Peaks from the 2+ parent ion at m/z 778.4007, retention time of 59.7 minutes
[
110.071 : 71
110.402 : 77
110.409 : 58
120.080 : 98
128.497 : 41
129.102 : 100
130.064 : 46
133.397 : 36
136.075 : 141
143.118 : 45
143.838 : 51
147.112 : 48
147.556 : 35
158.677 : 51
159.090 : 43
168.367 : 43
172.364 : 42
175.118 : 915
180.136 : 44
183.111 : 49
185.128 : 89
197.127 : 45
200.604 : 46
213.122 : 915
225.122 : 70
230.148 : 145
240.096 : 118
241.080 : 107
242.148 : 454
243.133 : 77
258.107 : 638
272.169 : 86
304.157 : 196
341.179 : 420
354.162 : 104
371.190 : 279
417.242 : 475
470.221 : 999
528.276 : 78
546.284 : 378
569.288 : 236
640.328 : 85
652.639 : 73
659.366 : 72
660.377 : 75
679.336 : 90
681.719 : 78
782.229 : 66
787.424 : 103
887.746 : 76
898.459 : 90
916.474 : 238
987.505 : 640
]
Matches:
* [Acetyl]-GLQEVAEQLELER | 99%
PTMs: acetylation on the N-terminus | Calculated mass: 1554.7890 Da | Error: -1.4 ppm | Explained intensity: 78% | Backbone bonds with an ion: 11 of 12 | From protein: CCR4-NOT transcription complex subunit 7 (CNOT7, Q9UIV1) | Position in protein: 208-220 | Observed mass: 1554.787 Da | Order not fixed by the main ion series: G1-L2
Peak annotations:
175.118 → y1
185.128 → a2
213.122 → b2
225.122 → LE-H2O internal
240.096 → QE-H2O internal
242.148 → LQ internal
243.133 → LE internal
258.107 → QE internal
304.157 → y2
341.179 → b3
371.190 → LQE internal
417.242 → y3
470.221 → b4
528.276 → y4-H2O
546.284 → y4
569.288 → b5
640.328 → b6
659.366 → y5
787.424 → y6
898.459 → y7-H2O
916.474 → y7
987.505 → y8

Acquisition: organism=Homo sapiens. Fragmentation by HCD.